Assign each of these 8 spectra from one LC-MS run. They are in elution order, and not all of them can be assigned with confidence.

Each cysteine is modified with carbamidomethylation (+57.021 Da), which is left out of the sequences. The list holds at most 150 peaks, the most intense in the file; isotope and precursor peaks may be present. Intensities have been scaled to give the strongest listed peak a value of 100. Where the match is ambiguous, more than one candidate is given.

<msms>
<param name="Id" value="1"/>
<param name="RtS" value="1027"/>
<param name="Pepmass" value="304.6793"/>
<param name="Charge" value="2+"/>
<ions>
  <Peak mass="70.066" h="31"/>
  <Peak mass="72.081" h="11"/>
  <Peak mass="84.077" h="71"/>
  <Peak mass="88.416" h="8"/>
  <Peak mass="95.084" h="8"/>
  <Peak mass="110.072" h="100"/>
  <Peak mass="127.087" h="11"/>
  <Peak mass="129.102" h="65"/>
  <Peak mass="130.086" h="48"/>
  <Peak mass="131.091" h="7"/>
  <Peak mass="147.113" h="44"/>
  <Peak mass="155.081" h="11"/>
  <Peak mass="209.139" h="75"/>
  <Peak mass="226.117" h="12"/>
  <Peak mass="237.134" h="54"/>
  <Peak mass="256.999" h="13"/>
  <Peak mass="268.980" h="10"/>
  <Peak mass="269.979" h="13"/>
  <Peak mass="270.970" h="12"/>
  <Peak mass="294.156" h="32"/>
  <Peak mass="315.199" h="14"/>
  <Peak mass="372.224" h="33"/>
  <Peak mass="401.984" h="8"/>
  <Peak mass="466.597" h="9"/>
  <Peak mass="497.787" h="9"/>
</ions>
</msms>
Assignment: none found
Measured neutral mass: 607.344 Da

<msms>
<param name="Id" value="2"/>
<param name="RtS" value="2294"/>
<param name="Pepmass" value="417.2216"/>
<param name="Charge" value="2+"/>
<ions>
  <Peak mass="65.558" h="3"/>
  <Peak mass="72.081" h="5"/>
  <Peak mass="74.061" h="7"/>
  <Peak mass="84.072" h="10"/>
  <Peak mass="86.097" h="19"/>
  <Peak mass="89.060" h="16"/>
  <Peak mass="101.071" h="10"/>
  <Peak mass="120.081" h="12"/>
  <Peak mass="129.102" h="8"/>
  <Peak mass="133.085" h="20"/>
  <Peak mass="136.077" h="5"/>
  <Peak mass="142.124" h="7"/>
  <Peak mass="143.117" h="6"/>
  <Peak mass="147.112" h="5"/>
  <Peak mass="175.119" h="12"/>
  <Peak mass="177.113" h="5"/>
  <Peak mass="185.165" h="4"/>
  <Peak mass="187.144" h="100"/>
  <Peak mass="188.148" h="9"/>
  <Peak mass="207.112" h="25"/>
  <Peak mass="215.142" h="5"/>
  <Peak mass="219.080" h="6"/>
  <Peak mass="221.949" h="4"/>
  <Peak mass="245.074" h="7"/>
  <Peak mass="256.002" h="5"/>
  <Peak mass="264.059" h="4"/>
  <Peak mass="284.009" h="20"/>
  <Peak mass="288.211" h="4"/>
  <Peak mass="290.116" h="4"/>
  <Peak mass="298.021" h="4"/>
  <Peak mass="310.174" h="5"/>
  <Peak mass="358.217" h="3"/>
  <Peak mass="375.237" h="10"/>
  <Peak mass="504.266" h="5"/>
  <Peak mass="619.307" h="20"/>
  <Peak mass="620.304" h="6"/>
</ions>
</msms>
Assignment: unknown
Measured neutral mass: 832.429 Da

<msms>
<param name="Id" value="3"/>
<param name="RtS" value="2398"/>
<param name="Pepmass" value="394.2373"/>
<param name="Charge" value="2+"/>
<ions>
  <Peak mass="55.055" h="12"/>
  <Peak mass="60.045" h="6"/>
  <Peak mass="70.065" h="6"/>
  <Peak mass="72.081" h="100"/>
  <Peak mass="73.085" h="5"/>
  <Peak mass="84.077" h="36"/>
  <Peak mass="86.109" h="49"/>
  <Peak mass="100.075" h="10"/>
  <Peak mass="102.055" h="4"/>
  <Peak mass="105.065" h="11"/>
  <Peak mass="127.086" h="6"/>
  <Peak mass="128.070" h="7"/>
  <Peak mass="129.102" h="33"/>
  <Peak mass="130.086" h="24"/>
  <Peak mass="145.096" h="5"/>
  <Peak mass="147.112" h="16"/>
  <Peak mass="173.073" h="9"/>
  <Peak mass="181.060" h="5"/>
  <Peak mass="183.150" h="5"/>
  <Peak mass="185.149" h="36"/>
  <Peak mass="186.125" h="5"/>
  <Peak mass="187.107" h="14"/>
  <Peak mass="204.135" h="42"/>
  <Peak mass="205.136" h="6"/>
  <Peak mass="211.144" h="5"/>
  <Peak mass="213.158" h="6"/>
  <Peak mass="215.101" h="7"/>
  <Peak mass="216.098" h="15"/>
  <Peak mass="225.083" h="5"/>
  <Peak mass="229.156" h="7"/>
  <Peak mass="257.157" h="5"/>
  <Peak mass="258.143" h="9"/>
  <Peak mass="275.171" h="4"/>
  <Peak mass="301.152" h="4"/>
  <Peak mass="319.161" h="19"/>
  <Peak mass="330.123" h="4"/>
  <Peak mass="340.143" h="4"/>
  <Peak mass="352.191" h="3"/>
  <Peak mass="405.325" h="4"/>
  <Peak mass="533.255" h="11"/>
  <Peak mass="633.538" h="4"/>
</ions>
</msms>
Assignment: KELAAAGK, probability 55%
Measured neutral mass: 786.460 Da
Fragment matches: 102.055 is immonium E, 129.102 is y1-18, 130.086 is y1-17, 147.112 is y1, 186.125 is y2-18, 187.107 is y2-17, 204.135 is y2, 205.136 is y2 isotope, 257.157 is b5^2+, 258.143 is b2, 275.171 is y3

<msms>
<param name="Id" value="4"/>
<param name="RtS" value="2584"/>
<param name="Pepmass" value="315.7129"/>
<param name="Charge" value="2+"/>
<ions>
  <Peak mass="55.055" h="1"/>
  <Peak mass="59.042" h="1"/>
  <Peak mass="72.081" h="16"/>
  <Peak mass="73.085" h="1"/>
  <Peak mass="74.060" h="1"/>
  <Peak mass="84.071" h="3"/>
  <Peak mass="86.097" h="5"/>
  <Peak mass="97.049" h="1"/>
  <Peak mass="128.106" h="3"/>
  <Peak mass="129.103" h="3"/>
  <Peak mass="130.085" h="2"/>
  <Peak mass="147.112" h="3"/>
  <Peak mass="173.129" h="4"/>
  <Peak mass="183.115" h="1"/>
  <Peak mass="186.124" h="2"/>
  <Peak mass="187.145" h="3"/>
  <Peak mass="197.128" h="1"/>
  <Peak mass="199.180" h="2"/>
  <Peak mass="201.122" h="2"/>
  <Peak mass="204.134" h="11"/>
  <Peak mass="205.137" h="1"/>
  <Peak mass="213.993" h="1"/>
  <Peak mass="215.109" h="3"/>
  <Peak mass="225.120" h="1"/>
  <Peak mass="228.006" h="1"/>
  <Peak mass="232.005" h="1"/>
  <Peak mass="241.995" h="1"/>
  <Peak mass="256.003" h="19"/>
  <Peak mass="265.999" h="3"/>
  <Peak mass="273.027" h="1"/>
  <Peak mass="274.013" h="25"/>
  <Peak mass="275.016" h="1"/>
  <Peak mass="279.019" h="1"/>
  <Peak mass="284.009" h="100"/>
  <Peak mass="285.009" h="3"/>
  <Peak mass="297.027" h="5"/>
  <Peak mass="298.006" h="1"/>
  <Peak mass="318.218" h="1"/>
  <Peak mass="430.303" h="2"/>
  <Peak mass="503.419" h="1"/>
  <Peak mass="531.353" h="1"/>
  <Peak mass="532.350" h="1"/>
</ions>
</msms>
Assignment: unidentified
Measured neutral mass: 629.411 Da

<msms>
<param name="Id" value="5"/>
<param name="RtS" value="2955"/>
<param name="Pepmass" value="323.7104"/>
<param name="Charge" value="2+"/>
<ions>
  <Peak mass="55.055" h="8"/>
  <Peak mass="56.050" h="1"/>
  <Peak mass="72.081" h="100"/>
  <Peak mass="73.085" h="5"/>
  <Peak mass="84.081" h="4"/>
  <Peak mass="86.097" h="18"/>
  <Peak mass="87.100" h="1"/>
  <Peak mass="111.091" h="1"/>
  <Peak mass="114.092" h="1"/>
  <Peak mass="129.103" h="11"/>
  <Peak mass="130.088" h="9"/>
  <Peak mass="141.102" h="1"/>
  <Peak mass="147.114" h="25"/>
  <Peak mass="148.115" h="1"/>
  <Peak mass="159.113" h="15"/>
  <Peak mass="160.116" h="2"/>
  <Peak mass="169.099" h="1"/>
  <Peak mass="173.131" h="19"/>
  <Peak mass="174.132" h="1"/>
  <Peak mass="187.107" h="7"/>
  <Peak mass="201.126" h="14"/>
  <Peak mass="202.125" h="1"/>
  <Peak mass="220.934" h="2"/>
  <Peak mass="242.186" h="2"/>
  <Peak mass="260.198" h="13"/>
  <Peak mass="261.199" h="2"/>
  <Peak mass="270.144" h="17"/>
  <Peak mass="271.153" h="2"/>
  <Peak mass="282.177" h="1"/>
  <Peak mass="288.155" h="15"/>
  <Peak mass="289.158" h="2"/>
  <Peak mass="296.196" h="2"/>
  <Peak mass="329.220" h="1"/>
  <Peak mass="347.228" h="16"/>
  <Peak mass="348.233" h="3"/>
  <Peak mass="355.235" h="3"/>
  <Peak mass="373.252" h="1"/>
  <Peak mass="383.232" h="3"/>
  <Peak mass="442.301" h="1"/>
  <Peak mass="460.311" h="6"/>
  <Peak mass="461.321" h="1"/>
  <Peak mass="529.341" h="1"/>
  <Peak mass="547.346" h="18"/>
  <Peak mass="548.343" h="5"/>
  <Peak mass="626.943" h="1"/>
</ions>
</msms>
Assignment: unknown
Measured neutral mass: 645.406 Da

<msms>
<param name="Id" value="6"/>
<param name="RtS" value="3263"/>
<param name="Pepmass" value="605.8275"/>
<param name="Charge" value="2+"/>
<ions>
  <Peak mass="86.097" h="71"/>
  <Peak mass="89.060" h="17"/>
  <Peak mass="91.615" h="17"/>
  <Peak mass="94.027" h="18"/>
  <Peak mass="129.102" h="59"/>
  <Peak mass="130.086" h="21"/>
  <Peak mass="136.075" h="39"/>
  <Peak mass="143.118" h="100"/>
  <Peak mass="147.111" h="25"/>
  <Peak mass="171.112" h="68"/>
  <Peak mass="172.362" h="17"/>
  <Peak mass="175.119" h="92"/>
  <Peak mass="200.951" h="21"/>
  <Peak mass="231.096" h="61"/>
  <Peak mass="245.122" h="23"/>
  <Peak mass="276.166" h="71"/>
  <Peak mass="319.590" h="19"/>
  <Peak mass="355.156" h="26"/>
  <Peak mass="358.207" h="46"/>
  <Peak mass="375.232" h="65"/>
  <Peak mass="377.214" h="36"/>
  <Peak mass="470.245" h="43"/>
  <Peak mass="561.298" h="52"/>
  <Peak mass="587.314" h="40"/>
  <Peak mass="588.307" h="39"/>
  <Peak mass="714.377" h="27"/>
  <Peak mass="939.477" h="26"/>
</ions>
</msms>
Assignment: GITPQEFYKK, probability 80%
Measured neutral mass: 1209.640 Da
Fragment matches: 86.097 is immonium L/I, 129.102 is y1-18, 130.086 is y1-17, 136.075 is immonium Y, 143.118 is a2, 147.111 is y1, 171.112 is b2, 355.156 is int PQE, 470.245 is y7^2+, 714.377 is y5, 939.477 is y7

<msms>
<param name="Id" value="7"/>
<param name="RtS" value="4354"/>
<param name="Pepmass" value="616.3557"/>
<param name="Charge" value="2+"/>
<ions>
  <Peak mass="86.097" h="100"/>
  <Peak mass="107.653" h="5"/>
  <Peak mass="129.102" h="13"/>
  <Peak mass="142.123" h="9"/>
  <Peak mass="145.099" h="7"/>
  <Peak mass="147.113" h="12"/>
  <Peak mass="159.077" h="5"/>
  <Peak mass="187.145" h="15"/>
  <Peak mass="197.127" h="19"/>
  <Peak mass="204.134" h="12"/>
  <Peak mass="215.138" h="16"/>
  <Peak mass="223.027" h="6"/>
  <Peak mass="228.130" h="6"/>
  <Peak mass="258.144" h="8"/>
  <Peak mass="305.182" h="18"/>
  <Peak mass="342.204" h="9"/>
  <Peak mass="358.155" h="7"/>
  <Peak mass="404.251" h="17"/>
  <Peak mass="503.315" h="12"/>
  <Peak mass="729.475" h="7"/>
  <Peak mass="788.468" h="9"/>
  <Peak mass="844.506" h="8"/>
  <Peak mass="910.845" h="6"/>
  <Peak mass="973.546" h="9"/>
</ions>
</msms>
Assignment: unassigned
Measured neutral mass: 1230.697 Da

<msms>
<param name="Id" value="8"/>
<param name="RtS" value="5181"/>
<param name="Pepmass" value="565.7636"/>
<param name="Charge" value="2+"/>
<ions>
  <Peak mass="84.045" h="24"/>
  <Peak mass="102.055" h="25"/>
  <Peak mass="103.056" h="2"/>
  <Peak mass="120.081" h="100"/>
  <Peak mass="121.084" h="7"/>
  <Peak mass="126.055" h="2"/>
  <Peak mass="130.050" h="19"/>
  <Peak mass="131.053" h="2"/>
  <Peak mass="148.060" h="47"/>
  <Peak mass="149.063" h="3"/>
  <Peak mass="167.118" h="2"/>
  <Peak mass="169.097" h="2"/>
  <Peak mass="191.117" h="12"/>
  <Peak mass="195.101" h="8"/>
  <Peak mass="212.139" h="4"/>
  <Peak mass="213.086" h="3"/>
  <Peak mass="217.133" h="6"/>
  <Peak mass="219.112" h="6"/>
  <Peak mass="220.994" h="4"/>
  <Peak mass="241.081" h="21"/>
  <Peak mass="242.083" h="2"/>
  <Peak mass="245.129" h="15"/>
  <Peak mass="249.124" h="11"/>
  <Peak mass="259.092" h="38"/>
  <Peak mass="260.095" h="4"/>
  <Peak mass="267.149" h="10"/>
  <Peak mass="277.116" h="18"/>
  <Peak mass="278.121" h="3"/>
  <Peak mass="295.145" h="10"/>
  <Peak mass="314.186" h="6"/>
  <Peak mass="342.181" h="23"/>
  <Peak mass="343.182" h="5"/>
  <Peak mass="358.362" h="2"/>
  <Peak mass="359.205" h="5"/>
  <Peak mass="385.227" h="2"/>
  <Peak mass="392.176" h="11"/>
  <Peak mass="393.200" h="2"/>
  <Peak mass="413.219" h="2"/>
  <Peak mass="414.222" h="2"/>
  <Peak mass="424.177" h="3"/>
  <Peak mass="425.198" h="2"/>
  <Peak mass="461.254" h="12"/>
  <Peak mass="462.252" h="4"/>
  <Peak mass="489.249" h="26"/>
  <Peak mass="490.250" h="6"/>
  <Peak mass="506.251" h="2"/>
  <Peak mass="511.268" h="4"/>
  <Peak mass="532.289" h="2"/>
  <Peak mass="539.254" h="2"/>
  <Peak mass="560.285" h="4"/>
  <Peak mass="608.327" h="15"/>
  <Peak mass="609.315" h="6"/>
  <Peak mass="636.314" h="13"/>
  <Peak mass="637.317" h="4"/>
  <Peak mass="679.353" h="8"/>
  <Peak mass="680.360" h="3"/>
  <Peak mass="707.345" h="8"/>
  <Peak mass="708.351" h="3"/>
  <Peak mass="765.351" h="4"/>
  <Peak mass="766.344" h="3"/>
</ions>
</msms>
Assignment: FAPPFFFEE, probability 60%
Measured neutral mass: 1129.513 Da
Fragment matches: 84.045 is immonium E-18, 102.055 is immonium E, 120.081 is immonium F, 121.084 is immonium F isotope, 130.050 is y1-18, 131.053 is y1-18 isotope, 148.060 is y1, 149.063 is y1 isotope, 169.097 is int AP, 191.117 is a2, 217.133 is int PF-28, 219.112 is b2, 245.129 is int PF, 249.124 is int FE-28, 259.092 is y2-18, 260.095 is y2-18 isotope, 267.149 is int FF-28, 277.116 is int FE, 278.121 is int FE isotope, 295.145 is int FF, 342.181 is int PPF, 343.182 is int PPF isotope, 413.219 is b4, 424.177 is y3, 489.249 is int PPFF, 490.250 is int PPFF isotope, 532.289 is a5, 560.285 is b5, 636.314 is int PPFFF, 637.317 is int PPFFF isotope, 707.345 is b6, 708.351 is b6 isotope

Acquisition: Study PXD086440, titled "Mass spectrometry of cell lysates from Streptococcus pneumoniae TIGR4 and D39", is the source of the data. Species in the dataset: Streptococcus pneumoniae TIGR4 and Streptococcus pneumoniae D39. The enzyme used for digestion was trypsin. Analysis was carried out on Q Exactive HF.